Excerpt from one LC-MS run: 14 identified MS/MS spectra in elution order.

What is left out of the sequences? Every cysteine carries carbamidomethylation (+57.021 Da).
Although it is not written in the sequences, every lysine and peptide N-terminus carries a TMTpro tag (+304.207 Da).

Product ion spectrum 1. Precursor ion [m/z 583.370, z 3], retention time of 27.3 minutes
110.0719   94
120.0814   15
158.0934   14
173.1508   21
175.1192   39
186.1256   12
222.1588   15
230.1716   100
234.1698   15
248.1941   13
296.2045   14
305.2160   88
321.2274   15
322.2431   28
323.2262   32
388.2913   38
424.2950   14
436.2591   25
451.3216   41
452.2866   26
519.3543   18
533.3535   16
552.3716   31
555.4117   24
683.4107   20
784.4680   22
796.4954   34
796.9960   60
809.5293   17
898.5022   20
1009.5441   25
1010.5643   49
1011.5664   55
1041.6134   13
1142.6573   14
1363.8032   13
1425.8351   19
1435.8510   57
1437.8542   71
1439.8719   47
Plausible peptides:
1) KLNTMTK - very strong
Fragment ions: 305.2160 [cleaved tag], 451.3216 [y1], 533.3535 [b4++], 552.3716 [y2], 683.4107 [y3], 784.4680 [y4], 898.5022 [y5], 1011.5664 [y6]

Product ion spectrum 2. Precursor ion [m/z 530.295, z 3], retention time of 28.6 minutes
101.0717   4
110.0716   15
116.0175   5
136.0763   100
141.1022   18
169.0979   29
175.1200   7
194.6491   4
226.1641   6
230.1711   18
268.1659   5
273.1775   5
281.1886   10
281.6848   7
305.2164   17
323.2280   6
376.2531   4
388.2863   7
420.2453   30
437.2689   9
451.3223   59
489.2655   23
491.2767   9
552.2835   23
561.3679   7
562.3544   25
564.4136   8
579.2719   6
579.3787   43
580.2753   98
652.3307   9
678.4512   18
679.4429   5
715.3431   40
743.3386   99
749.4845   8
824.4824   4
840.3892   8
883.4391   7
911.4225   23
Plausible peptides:
1) DCYPAVQK - very strong
Fragment ions: 101.0717 [Q immonium], 136.0763 [Y immonium], 141.1022 [int(PA-CO)], 169.0979 [int(PA)], 226.1641 [y1++], 268.1659 [int(PAV)], 281.6848 [y2-NH3++], 305.2164 [cleaved tag], 420.2453 [b1], 451.3223 [y1], 552.2835 [a2], 561.3679 [y2-H2O], 562.3544 [y2-NH3], 579.3787 [y2], 580.2753 [b2], 678.4512 [y3], 715.3431 [a3], 743.3386 [b3], 749.4845 [y4], 840.3892 [b4], 883.4391 [a5], 911.4225 [b5]

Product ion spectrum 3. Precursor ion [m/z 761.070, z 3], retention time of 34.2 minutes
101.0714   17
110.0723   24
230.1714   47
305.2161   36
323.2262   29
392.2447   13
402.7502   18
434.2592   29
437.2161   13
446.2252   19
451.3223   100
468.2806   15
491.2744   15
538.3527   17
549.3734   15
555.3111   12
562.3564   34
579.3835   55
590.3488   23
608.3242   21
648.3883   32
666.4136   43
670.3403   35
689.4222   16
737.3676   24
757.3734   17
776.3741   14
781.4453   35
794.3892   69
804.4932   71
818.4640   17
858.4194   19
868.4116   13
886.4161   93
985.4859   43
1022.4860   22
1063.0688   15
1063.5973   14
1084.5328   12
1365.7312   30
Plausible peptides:
1) SSEEGPMLDQVPQQK - strong
Fragment ions: 101.0714 [Q immonium], 305.2161 [cleaved tag], 392.2447 [b1], 402.7502 [y4++], 451.3223 [y1], 562.3564 [y2-NH3], 579.3835 [y2], 608.3242 [b3], 737.3676 [b4], 776.3741 [b5-H2O], 794.3892 [b5], 804.4932 [y4], 1022.4860 [b7]

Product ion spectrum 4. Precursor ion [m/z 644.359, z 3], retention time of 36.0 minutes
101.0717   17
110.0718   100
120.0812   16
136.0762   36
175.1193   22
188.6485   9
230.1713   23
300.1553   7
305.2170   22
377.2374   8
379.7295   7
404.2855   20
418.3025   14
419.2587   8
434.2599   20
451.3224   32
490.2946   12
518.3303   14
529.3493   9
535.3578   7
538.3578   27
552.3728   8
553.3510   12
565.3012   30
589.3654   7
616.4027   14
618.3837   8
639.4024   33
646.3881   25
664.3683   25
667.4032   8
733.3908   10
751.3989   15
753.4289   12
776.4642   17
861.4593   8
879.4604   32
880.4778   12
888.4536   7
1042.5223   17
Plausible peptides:
1) EMVSQYLHTSK - very strong
Fragment ions: 101.0717 [Q immonium], 110.0718 [H immonium], 136.0762 [Y immonium], 305.2170 [cleaved tag], 379.7295 [y4-H2O++], 434.2599 [b1], 451.3224 [y1], 538.3578 [y2], 565.3012 [b2], 639.4024 [y3], 664.3683 [b3], 733.3908 [b4-H2O], 751.3989 [b4], 776.4642 [y4], 861.4593 [b5-H2O], 879.4604 [b5], 1042.5223 [b6]

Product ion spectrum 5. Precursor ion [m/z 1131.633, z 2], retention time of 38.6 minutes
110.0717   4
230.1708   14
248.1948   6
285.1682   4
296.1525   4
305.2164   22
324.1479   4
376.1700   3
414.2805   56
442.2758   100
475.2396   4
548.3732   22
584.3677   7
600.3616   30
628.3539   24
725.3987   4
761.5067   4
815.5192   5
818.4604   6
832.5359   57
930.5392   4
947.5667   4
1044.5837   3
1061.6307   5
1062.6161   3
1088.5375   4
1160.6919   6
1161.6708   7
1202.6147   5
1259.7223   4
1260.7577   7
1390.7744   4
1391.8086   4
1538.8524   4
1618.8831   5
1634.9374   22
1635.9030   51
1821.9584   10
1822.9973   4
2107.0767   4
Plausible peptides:
1) HWPFMVVNDAGRPK - very strong
Fragment ions: 110.0717 [H immonium], 285.1682 [int(AGR)], 305.2164 [cleaved tag], 376.1700 [int(PFM)], 414.2805 [a1], 442.2758 [b1], 475.2396 [int(PFMV)], 548.3732 [y2], 600.3616 [a2], 628.3539 [b2], 725.3987 [b3], 761.5067 [y4], 815.5192 [y5-NH3], 832.5359 [y5], 930.5392 [y6-NH3], 947.5667 [y6], 1044.5837 [y7-NH3], 1160.6919 [y8], 1259.7223 [y9], 1390.7744 [y10]

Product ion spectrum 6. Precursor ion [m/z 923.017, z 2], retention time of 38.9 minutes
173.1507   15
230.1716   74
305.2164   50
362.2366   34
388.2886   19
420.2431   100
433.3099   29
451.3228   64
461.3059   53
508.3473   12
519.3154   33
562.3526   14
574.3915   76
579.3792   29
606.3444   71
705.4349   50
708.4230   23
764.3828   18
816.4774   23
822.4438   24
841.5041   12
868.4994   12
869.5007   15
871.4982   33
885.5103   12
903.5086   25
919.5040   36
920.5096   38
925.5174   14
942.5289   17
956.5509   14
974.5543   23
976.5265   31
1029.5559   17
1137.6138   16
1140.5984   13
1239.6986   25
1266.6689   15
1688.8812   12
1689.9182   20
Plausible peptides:
1) DVSPLSAYEQK - very strong
Fragment ions: 305.2164 [cleaved tag], 420.2431 [b1], 433.3099 [y1-H2O], 451.3228 [y1], 519.3154 [b2], 562.3526 [y2-NH3], 579.3792 [y2], 606.3444 [b3], 708.4230 [y3], 816.4774 [b5], 871.4982 [y4], 885.5103 [b6-H2O], 903.5086 [b6], 942.5289 [y5], 956.5509 [b7-H2O], 974.5543 [b7], 1029.5559 [y6], 1137.6138 [b8], 1239.6986 [y8], 1266.6689 [b9]
Probably co-isolated: GVLMYGPPGCGK, 2+, precursor 922.51. Ions: 461.3059 [b2], 508.3473 [y2], 574.3915 [b3], 705.4349 [b4], 868.4994 [b5], 919.5040 [y6], 925.5174 [b6], 976.5265 [y7]

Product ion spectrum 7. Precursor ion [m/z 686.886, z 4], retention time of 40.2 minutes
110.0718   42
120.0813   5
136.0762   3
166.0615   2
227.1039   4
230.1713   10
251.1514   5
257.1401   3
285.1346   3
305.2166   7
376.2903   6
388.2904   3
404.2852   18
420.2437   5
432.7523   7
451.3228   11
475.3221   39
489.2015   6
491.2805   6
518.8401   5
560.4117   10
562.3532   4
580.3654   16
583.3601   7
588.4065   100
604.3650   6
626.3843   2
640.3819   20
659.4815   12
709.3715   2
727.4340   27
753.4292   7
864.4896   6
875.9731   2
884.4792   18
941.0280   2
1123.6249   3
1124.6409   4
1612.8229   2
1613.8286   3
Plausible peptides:
1) DAIKENPEFDLHFEK - very strong
Fragment ions: 110.0718 [H immonium], 120.0813 [F immonium], 227.1039 [int(PE)], 251.1514 [int(LH)], 257.1401 [int(HF-CO)], 285.1346 [int(HF)], 305.2166 [cleaved tag], 420.2437 [b1], 432.7523 [y4++], 451.3228 [y1], 489.2015 [int(PEFD)], 491.2805 [b2], 518.8401 [b4++], 562.3532 [y2-H2O], 580.3654 [y2], 583.3601 [b5++], 604.3650 [b3], 640.3819 [b6++], 727.4340 [y3], 753.4292 [b8++], 864.4896 [y4], 875.9731 [b10-NH3++], 884.4792 [b10++], 941.0280 [b11++]

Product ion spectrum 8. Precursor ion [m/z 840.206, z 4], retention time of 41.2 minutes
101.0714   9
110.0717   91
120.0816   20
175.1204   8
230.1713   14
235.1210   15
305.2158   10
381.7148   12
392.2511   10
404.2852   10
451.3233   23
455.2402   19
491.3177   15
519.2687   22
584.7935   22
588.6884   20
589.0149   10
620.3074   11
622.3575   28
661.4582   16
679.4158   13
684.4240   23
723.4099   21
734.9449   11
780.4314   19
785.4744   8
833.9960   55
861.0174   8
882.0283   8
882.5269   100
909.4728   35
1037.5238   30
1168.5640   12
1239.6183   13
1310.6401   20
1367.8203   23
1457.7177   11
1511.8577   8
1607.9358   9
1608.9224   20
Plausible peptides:
1) SVMTGEQMAAFHPPTTPNPLERPIK - very strong
Fragment ions: 101.0714 [Q immonium], 110.0717 [H immonium], 120.0816 [F immonium], 235.1210 [int(HP)], 305.2158 [cleaved tag], 392.2511 [b1], 451.3233 [y1], 491.3177 [b2], 588.6884 [y13+++], 622.3575 [b3], 661.4582 [y3], 684.4240 [y9++], 723.4099 [b4], 734.9449 [y10++], 780.4314 [b5], 785.4744 [y11++], 833.9960 [y12++], 882.5269 [y13++], 909.4728 [b6], 1037.5238 [b7], 1168.5640 [b8], 1239.6183 [b9], 1310.6401 [b10], 1367.8203 [y9], 1457.7177 [b11]

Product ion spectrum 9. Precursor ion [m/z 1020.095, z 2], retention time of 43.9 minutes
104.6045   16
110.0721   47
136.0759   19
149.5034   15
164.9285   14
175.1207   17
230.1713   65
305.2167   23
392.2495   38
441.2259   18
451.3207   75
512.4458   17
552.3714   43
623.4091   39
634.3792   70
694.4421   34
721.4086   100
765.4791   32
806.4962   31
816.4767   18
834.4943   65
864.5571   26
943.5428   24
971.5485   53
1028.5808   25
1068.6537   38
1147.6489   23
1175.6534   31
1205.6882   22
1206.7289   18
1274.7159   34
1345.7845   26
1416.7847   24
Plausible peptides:
1) SLESLHGFVAAATK - very strong
Fragment ions: 110.0721 [H immonium], 305.2167 [cleaved tag], 392.2495 [b1], 441.2259 [int(HGFV)], 451.3207 [y1], 552.3714 [y2], 623.4091 [y3], 634.3792 [b3], 694.4421 [y4], 721.4086 [b4], 765.4791 [y5], 806.4962 [a5], 816.4767 [b5-H2O], 834.4943 [b5], 864.5571 [y6], 971.5485 [b6], 1028.5808 [b7], 1068.6537 [y8], 1147.6489 [a8], 1175.6534 [b8], 1205.6882 [y9], 1274.7159 [b9], 1416.7847 [b11]

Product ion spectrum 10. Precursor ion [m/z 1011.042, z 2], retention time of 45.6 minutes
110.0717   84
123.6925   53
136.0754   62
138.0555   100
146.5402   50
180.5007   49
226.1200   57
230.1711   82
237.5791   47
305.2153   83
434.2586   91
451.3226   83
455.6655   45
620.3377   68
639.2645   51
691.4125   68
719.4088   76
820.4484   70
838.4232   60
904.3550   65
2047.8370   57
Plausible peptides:
1) EWVTYEISEEK - very strong
Fragment ions: 136.0754 [Y immonium], 305.2153 [cleaved tag], 434.2586 [b1], 451.3226 [y1], 620.3377 [b2], 691.4125 [a3], 719.4088 [b3], 820.4484 [b4]

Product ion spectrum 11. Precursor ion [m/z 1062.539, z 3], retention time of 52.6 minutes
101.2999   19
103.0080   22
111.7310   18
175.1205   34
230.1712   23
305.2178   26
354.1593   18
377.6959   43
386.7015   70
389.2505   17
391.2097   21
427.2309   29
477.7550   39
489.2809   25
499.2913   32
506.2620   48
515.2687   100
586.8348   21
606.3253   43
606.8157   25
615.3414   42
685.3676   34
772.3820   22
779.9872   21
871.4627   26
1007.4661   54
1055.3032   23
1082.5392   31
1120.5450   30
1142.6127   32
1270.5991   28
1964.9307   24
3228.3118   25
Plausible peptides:
1) GHADSVTGLSLSSEGSYLLSNAMDNTVR - strong
Fragment ions: 175.1205 [y1], 305.2178 [cleaved tag], 377.6959 [b5-H2O++], 386.7015 [b5++], 427.2309 [b6-H2O++], 477.7550 [b7-H2O++], 489.2809 [y4], 499.2913 [b2], 506.2620 [b8-H2O++], 515.2687 [b8++], 606.3253 [b10-H2O++], 685.3676 [b4], 772.3820 [b5], 871.4627 [b6], 1007.4661 [y9], 1120.5450 [y10], 1142.6127 [b9]

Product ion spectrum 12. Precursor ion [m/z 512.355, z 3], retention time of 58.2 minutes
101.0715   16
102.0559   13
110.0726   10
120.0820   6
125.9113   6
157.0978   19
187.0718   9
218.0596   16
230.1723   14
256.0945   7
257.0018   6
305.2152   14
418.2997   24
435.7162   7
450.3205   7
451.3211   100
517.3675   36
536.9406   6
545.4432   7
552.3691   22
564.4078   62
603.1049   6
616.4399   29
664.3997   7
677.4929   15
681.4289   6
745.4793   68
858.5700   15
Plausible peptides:
1) LVVELLIK - very strong
Fragment ions: 102.0559 [E immonium], 305.2152 [cleaved tag], 418.2997 [b1], 451.3211 [y1], 517.3675 [b2], 564.4078 [y2], 616.4399 [b3], 677.4929 [y3], 745.4793 [b4], 858.5700 [b5]

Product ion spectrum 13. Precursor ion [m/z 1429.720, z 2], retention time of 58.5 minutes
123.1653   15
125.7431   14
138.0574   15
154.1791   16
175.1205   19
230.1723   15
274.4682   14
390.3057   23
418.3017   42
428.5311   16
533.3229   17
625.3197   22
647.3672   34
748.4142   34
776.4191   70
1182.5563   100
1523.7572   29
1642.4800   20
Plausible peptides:
1) IDNEPAYLDILDTAGQAEFTAMR - strong
Fragment ions: 175.1205 [y1], 390.3057 [a1], 418.3017 [b1], 533.3229 [b2], 625.3197 [y5], 647.3672 [b3], 776.4191 [b4], 1182.5563 [y11], 1523.7572 [y14]

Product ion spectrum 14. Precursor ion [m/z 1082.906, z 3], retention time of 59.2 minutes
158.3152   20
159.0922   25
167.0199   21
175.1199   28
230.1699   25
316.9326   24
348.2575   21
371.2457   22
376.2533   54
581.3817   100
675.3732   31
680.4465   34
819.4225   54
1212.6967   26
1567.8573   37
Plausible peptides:
1) APSDSGPGTSFLGSDPAWASNLFVPLPVR - strong
Fragment ions: 159.0922 [W immonium], 175.1199 [y1], 348.2575 [a1], 371.2457 [y3], 376.2533 [b1], 581.3817 [y5], 675.3732 [b4], 680.4465 [y6], 819.4225 [b6], 1212.6967 [y11]

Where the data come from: Sample: Mus musculus. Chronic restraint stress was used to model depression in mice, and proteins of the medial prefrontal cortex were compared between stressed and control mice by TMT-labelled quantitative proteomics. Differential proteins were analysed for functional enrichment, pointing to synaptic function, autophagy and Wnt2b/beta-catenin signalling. The sample: material: medial prefrontal cortex. enzyme=trypsin. MS used: Orbitrap Fusion Lumos.